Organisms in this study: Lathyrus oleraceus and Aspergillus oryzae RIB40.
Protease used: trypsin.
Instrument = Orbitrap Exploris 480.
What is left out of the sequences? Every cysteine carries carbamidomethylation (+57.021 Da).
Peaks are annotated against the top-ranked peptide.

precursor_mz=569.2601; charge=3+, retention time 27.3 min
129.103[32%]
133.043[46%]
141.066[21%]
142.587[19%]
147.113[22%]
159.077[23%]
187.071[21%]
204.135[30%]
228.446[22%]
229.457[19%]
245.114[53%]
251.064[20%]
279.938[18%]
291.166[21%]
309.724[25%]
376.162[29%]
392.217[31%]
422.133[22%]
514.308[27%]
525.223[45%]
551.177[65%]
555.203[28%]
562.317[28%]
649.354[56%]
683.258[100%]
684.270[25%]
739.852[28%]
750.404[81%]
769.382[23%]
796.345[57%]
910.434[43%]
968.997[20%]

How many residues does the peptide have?
The peptide has 16 residues.

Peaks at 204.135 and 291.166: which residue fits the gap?
With a residue mass of 87.032, serine (S) matches the gap of 87.031.

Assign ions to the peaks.
b6 683.258
y8 750.404
b7 796.345
y7 649.354
immonium C(cam) 133.043
y9 910.434
y1-H2O 129.103
y4 392.217
y2 204.135
y6 562.317
b5 555.203
y1 147.113
y3 291.166

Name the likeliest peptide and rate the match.
GACHEQICTSGLTSGK (99%)

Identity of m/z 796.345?
m/z 796.345: b7, the first 7 residues (GACHEQI), charge 1+.